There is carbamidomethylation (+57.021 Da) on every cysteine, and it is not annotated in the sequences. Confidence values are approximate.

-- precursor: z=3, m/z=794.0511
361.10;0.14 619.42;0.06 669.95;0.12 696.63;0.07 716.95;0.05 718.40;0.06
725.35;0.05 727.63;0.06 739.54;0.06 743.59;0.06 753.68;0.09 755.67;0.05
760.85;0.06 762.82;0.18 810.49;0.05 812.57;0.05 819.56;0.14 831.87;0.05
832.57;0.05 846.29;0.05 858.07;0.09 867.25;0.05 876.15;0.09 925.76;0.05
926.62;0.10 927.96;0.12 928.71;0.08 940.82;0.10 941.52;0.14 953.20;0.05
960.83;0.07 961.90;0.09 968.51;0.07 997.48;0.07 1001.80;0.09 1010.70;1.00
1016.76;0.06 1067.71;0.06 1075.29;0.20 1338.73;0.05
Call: CAEPATLLADTPVNDGAWHSVR, 99%
Modifications: only the fixed ones
Calculated mass: 2379.1277 Da
Precursor error: +1.6 ppm
Intensity explained: 56%
Bond coverage: 9 of 21
Precursor neutral mass: 2379.131 Da
Termini: one end was not made by the enzyme
Order taken from the database: C1-A2, E3-P4, A9-D10, P12-D15, G16-R22
Matched peaks:
m/z 361.10: b3+ or y3+
m/z 619.42: y11++
m/z 669.95: y12++
m/z 725.35: b7-H2O+
m/z 762.82: y14++
m/z 810.49: y15-H2O++
m/z 812.57: y7+
m/z 819.56: y15++
m/z 876.15: y16++
m/z 926.62: y17++
m/z 961.90: y18++
m/z 1010.70: y19++ or b19++
m/z 1075.29: y20++
m/z 1338.73: y12+

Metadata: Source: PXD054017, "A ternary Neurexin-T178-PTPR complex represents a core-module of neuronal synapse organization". Species listed for the study: Mus musculus and Rattus norvegicus. Enzymatic digestion was performed using trypsin. Dissociation method: CID. MS2 resolution: low (0.5 m/z tolerance).